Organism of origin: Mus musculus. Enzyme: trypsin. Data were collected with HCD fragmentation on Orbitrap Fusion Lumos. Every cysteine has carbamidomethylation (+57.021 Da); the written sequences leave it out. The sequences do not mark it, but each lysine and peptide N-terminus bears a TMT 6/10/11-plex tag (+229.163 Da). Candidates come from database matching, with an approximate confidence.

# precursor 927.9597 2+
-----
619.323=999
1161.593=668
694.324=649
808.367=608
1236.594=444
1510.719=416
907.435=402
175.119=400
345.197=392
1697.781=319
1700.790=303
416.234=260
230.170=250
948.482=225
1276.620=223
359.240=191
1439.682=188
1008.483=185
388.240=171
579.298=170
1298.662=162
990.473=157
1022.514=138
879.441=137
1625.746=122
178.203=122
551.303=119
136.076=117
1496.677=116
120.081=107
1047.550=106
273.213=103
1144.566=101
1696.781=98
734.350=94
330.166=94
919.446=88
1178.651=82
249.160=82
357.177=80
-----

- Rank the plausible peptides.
  DAYDNVTLDMELAR [99%]

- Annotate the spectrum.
  136.076 Imm-Y | 175.119 y1 | 230.170 cleaved tag | 330.166 int(TLD) | 345.197 b1 | 359.240 y3 | 388.240 a2 | 416.234 b2 | 551.303 a3 | 579.298 b3 | 619.323 y5 | 694.324 b4 | 734.350 y6 | 808.367 b5 | 879.441 a6 | 907.435 b6 | 919.446 prec-NH3++ | 948.482 y8 | 990.473 b7-H2O | 1008.483 b7 | 1047.550 y9 | 1144.566 y10-NH3 | 1161.593 y10 | 1236.594 b9 | 1276.620 y11 | 1439.682 y12 | 1496.677 b11 | 1510.719 y13

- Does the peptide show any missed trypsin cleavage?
  No site was missed.

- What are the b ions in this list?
  b1, b2, b3, b4, b5, b6, b7, b9 and b11.